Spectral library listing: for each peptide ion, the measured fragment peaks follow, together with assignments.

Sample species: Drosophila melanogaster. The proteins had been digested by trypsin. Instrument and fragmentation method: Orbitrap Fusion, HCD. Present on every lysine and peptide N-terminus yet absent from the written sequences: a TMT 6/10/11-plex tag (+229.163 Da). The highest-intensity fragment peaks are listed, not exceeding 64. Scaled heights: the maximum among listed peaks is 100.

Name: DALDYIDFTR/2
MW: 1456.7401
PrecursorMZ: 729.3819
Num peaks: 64
120.081 17 imm F
136.076 15 imm Y
144.077 3
158.093 8 y1-NH3
175.119 40 y1
176.160 3
186.153 3
188.160 4
221.129 4 int FT-CO
229.118 3 int LD
230.170 45 intact tag
235.108 4 int DF-CO
248.181 8
249.123 4 int FT
249.160 3
259.140 16 y2-NH3
263.103 3 int DF
273.212 11
276.167 7 y2
279.098 3 int DY
300.155 4 int ALD
343.254 3
345.197 35 b1
364.150 3 int DFT
376.276 14
379.209 3
388.198 3
388.239 12 a2
392.182 9 int LDY
405.225 3 y3-H2O
406.208 8 y3-NH3
416.234 24 b2
423.235 83 y3
501.324 6 a3
521.236 6 y4-NH3
529.319 16 b3
538.262 7 y4
546.345 3
560.340 7
564.298 4
572.361 3
644.346 100 b4
651.346 3 y5
683.372 3
711.367 3
720.372 3 p-H2O 2+
768.388 6
779.414 7 a5
807.409 46 b5
814.410 52 y6
853.478 3
881.473 3
892.500 3 a6
920.493 9 b6
929.438 8 y7
1035.520 49 b7
1042.521 6 y8
1113.558 26 y9
1182.588 3 b8
1228.585 5
1282.599 4
1299.622 10
1300.621 22
1302.627 18
Chance of being right: 90%